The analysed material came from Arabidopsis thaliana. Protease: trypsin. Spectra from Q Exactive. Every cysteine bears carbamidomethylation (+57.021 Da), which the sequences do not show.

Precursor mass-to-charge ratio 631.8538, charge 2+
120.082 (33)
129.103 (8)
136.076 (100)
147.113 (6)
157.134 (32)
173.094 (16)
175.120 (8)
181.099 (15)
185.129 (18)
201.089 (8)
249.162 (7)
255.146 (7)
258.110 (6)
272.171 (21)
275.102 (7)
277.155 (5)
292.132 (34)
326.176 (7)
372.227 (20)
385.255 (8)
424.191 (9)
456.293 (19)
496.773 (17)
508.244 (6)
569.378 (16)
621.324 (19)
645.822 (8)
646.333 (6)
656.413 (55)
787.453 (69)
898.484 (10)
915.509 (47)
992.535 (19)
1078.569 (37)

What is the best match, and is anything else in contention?
ALYQMSLALPR (prob. 99%)

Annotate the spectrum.
* 175.120 = y1
* 272.171 = y2
* 385.255 = y3
* 456.293 = y4
* 569.378 = y5
* 656.413 = y6
* 787.453 = y7
* 915.509 = y8
* 1078.569 = y9
* 185.129 = b2
* 255.146 = y2-NH3
* 898.484 = y8-NH3
* 157.134 = a2
* 249.162 = int(LY-CO)
* 277.155 = int(LY)
* 292.132 = int(YQ)
* 136.076 = Y immonium

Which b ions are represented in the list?
b2.

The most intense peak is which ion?
m/z 136.076 is assigned as Y immonium, that is, the immonium ion of tyrosine.